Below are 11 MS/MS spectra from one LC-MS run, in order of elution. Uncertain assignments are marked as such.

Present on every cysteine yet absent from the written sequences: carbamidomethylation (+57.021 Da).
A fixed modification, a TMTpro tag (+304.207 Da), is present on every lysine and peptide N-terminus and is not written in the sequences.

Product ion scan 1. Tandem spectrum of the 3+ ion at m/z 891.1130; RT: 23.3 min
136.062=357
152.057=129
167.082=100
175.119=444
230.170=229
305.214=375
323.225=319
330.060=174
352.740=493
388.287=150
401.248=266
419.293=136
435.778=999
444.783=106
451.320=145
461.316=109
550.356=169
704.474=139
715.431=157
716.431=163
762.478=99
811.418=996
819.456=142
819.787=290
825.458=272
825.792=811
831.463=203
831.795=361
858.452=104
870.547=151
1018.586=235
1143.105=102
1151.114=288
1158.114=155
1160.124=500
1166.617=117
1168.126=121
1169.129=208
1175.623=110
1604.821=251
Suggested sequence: RETVVESQSSQS[Phospho]PS[Phospho]PKR picked at isotope +1, 30%
Observed mass: 2670.317 Da (M+1 peak)
Fragment matches: [(175.12, "y1"), (305.21, "cleaved tag"), (352.74, "y3^2"), (435.78, "y5-98^2"), (461.32, "b1"), (704.47, "y3"), (870.55, "y5-98"), (1018.59, "b6"), (1604.82, "b12-98")]

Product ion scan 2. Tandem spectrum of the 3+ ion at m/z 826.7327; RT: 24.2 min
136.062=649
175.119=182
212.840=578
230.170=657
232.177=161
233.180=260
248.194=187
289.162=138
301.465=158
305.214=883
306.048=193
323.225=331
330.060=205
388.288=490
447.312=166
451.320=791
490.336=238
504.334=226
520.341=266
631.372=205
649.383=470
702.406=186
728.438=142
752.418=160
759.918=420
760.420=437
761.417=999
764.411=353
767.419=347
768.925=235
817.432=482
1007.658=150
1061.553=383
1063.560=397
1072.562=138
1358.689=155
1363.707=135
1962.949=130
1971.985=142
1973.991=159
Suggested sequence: unknown
Observed mass: 2477.176 Da

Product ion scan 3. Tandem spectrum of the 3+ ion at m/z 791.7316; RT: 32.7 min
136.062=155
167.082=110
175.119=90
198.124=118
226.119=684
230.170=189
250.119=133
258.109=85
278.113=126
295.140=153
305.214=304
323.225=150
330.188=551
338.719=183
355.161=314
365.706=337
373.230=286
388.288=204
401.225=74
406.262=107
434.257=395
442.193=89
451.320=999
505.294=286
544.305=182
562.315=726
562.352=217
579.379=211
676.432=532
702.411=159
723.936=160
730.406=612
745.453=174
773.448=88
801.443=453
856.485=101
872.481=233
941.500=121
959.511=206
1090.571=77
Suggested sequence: EAGPAAASPQESES[Phospho]PQK picked at isotope +1, 90%
Observed mass: 2372.173 Da (M+1 peak)
Fragment matches: [(198.12, "int. PQ-28"), (226.12, "int. PQ"), (258.11, "int. QE"), (305.21, "cleaved tag"), (338.72, "y3^2"), (355.16, "int. PQE"), (373.23, "y4-98^2"), (406.26, "a1"), (434.26, "b1"), (442.19, "int. SPQE"), (451.32, "y1"), (505.29, "b2"), (544.31, "b3-18"), (562.32, "b3"), (562.35, "y2-17"), (579.38, "y2"), (676.43, "y3"), (702.41, "a5"), (730.41, "b5"), (745.45, "y4-98"), (773.45, "a6"), (801.44, "b6"), (872.48, "b7"), (941.50, "b8-18"), (959.51, "b8"), (1090.57, "y7-98")]

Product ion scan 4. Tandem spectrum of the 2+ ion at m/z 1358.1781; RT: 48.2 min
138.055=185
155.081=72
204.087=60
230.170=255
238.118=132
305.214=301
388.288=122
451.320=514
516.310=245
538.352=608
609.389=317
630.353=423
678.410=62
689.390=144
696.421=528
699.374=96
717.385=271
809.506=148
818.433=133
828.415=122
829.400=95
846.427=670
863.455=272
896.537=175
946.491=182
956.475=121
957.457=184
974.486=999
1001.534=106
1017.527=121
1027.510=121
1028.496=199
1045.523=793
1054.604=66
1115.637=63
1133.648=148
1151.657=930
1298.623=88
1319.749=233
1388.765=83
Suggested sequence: PNNSEQAPSS[Phospho]PAPGTSLSASK, 90% / PNNSEQAPS[Phospho]SPAPGTSLSASK, 5%
These differ only in where the modification sits.
Observed mass: 2714.342 Da
Fragment matches (first sequence): [(155.08, "int. PG"), (305.21, "cleaved tag"), (451.32, "y1"), (516.31, "b2"), (538.35, "y2"), (609.39, "y3"), (630.35, "b3"), (678.41, "y4-18"), (689.39, "a4"), (696.42, "y4"), (699.37, "b4-18"), (717.39, "b4"), (809.51, "y5"), (818.43, "a5"), (828.42, "b5-18"), (829.40, "b5-17"), (846.43, "b5"), (896.54, "y6"), (946.49, "a6"), (956.48, "b6-18"), (957.46, "b6-17"), (974.49, "b6"), (1017.53, "a7"), (1027.51, "b7-18"), (1028.50, "b7-17"), (1045.52, "b7"), (1054.60, "y8"), (1133.65, "y9-18"), (1151.66, "y9"), (1298.62, "b10-98"), (1319.75, "y11"), (1388.77, "y12-98")]

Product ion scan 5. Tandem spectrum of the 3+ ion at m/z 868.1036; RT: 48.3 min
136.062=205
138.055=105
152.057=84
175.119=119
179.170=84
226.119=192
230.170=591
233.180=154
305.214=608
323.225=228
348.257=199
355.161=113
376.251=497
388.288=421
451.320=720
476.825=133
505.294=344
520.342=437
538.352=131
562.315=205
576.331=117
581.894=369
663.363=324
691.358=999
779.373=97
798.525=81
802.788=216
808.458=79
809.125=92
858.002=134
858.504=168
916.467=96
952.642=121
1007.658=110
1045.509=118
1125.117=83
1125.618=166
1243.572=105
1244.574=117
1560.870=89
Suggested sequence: AEGEPQEES[Phospho]PLKS[Phospho]K picked at isotope +1, 99%
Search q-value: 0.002
Observed mass: 2601.289 Da (M+1 peak)
Fragment matches: [(226.12, "int. PQ"), (305.21, "cleaved tag"), (348.26, "a1"), (355.16, "int. EPQ"), (376.25, "b1"), (451.32, "y1"), (476.83, "y3-98^2"), (505.29, "b2"), (520.34, "y2-98"), (562.32, "b3"), (581.89, "y5-98^2"), (663.36, "a4"), (691.36, "b4"), (916.47, "b6"), (952.64, "y3-98"), (1045.51, "b7"), (1243.57, "b9-98"), (1244.57, "b9-98 13C")]

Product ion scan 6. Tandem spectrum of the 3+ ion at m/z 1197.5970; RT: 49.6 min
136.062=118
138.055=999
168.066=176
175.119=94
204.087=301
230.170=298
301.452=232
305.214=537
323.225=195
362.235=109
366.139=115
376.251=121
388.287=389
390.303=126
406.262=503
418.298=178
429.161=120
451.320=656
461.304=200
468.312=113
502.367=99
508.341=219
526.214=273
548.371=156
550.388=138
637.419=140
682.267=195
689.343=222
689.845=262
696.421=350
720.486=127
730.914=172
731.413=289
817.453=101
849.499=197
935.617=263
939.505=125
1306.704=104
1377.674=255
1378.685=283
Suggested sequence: TPKPPTDDPTS[Phospho]PTSTPPEDQDSTGK picked at isotope +2, 45% / TPKPPTDDPTSPTST[Phospho]PPEDQDSTGK picked at isotope +2, 20% / TPKPPTDDPT[Phospho]SPTSTPPEDQDSTGK picked at isotope +2, 10% / TPKPPTDDPTSPTS[Phospho]TPPEDQDSTGK picked at isotope +2, 10%
These differ only in where the modification sits.
Observed mass: 3589.769 Da (M+2 peak)
Fragment matches (first sequence): [(305.21, "cleaved tag"), (406.26, "b1"), (429.16, "int. PTDD"), (451.32, "y1"), (468.31, "b3^2"), (508.34, "y2"), (526.21, "int. PPTDD"), (682.27, "int. PPEDQD"), (689.34, "y10^2"), (689.85, "y10^2 13C"), (696.42, "y4"), (730.91, "b8^2"), (731.41, "b8^2 13C"), (935.62, "b3"), (939.51, "y6"), (1377.67, "y10"), (1378.69, "y10 13C")]

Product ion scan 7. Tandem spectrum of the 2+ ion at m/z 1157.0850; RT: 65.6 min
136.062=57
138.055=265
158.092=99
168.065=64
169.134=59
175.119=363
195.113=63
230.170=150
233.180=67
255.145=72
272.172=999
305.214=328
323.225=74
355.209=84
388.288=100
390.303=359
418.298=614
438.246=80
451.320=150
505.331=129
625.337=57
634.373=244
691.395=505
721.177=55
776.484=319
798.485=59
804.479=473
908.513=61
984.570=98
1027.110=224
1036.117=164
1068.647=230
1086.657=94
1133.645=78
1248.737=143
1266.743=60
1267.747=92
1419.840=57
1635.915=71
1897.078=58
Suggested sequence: ISEGLPT[Phospho]PTKM[Oxidation]T[Phospho]PR picked at isotope +1, 80% / ISEGLPTPT[Phospho]KM[Oxidation]T[Phospho]PR picked at isotope +1, 10%
These differ only in where the modification sits.
Observed mass: 2312.155 Da (M+1 peak)
Fragment matches (first sequence): [(158.09, "y1-17"), (175.12, "y1"), (255.15, "y2-17"), (272.17, "y2"), (305.21, "cleaved tag"), (355.21, "y3-98"), (390.30, "a1"), (418.30, "b1"), (505.33, "b2"), (634.37, "b3"), (691.40, "b4"), (776.48, "a5"), (804.48, "b5"), (984.57, "b7-98")]

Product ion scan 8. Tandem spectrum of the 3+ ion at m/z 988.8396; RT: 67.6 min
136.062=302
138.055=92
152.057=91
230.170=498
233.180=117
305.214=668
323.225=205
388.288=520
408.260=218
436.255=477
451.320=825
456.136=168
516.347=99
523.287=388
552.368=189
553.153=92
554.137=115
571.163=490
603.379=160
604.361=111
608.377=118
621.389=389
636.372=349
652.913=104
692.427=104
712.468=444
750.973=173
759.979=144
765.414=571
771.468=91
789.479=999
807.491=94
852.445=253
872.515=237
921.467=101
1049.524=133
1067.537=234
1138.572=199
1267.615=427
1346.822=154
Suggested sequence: MSLESSQAEPVKT[Phospho]PAS[Phospho]TK picked at isotope +1, 95%
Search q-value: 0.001
Observed mass: 2963.497 Da (M+1 peak)
Fragment matches: [(305.21, "cleaved tag"), (408.26, "a1"), (436.26, "b1"), (451.32, "y1"), (523.29, "b2"), (552.37, "y2"), (608.38, "a3"), (621.39, "y3-98"), (636.37, "b3"), (692.43, "y4-98"), (765.41, "b4"), (789.48, "y5-98"), (852.45, "b5"), (921.47, "b6-18"), (1049.52, "b7-18"), (1067.54, "b7"), (1138.57, "b8"), (1267.62, "b9")]

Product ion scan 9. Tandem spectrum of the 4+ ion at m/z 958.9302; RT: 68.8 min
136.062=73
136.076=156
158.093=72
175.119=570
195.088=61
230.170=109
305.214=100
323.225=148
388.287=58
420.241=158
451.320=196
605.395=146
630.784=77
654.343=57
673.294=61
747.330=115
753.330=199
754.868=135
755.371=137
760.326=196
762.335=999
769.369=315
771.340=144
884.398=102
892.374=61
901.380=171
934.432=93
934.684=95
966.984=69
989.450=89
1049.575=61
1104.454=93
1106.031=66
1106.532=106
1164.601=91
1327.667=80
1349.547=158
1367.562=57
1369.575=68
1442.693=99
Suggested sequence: DSFDDRGPSLNPVLDYDHGS[Phospho]RSQESGYYDR picked at isotope +1, 85%
Observed mass: 3831.692 Da (M+1 peak)
Fragment matches: [(136.08, "immonium Y"), (158.09, "y1-17"), (175.12, "y1"), (195.09, "int. HG"), (305.21, "cleaved tag"), (420.24, "b1"), (630.78, "y10^2"), (654.34, "b3"), (673.29, "y5"), (754.87, "b11^2"), (755.37, "b11^2 13C"), (760.33, "y6"), (762.34, "y13-98^2"), (769.37, "b4"), (884.40, "b5"), (901.38, "y15-98^2"), (966.98, "b15^2"), (1104.45, "y9"), (1106.03, "b17^2"), (1106.53, "b17^2 13C")]

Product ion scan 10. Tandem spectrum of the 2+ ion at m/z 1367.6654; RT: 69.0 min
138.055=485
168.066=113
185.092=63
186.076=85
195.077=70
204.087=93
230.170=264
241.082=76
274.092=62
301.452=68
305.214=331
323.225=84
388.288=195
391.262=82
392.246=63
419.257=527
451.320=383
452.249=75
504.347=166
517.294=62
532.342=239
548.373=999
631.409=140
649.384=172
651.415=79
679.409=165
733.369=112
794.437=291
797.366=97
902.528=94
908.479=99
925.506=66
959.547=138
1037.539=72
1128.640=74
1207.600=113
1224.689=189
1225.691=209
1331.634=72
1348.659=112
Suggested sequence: NLFDNQGNAS[Phospho]PPAGPSSM[Oxidation]PK picked at isotope +1, 30% / NLFDNQGNASPPAGPS[Phospho]SM[Oxidation]PK picked at isotope +1, 30% / NLFDNQGNASPPAGPSS[Phospho]M[Oxidation]PK picked at isotope +1, 20%
These differ only in where the modification sits.
Observed mass: 2733.316 Da (M+1 peak)
Fragment matches (first sequence): [(185.09, "int. PS"), (305.21, "cleaved tag"), (391.26, "a1"), (419.26, "b1"), (451.32, "y1"), (504.35, "a2"), (532.34, "b2"), (548.37, "y2"), (631.41, "y3-64"), (651.42, "a3"), (679.41, "b3"), (794.44, "b4"), (902.53, "y6-64"), (908.48, "b5"), (959.55, "y7-64"), (1207.60, "b8"), (1224.69, "y10-64"), (1225.69, "y10-64 13C")]

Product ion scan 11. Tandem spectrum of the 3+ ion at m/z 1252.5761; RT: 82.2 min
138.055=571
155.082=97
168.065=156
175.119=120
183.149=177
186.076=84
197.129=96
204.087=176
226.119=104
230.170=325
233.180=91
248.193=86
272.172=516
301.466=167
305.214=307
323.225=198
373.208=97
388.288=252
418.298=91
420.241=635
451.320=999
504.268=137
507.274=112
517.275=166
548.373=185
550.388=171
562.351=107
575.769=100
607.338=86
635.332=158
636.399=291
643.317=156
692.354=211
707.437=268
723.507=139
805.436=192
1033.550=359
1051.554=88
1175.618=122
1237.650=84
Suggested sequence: DSQGLLDSS[Phospho]LM[Oxidation]ASGTASRSEDEES[Phospho]LAGQK picked at isotope +2, 15% / DSQGLLDS[Phospho]SLM[Oxidation]ASGTASRSEDEES[Phospho]LAGQK picked at isotope +2, 10% / DSQGLLDSSLM[Oxidation]ASGTASRS[Phospho]EDEES[Phospho]LAGQK picked at isotope +2, 10% / DSQGLLDSSLM[Oxidation]AS[Phospho]GTASRSEDEES[Phospho]LAGQK picked at isotope +2, 10%
These differ only in where the modification sits.
Observed mass: 3754.706 Da (M+2 peak)
Fragment matches (first sequence): [(305.21, "cleaved tag"), (420.24, "b1"), (451.32, "y1"), (507.27, "b2"), (562.35, "y2-17"), (607.34, "a3"), (635.33, "b3"), (636.40, "y3"), (692.35, "b4"), (707.44, "y4"), (805.44, "b5"), (1033.55, "b7")]

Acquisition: Sample origin: Mus musculus. Sample conditions: run type: fraction series; material: leukemia cells from xenograft; health: CRLF2-rearranged Ph-like B-cell acute lymphoblastic leukemia; treatment: ruxolitinib in vivo; extract: TiO2 phosphopeptide enrichment; mixed channels: ruxolitinib 0, 3, 7, 28, 56 days in two xenograft models; fraction: 2. Proteins were cut into peptides with trypsin. Acquisition: HCD on Q Exactive HF.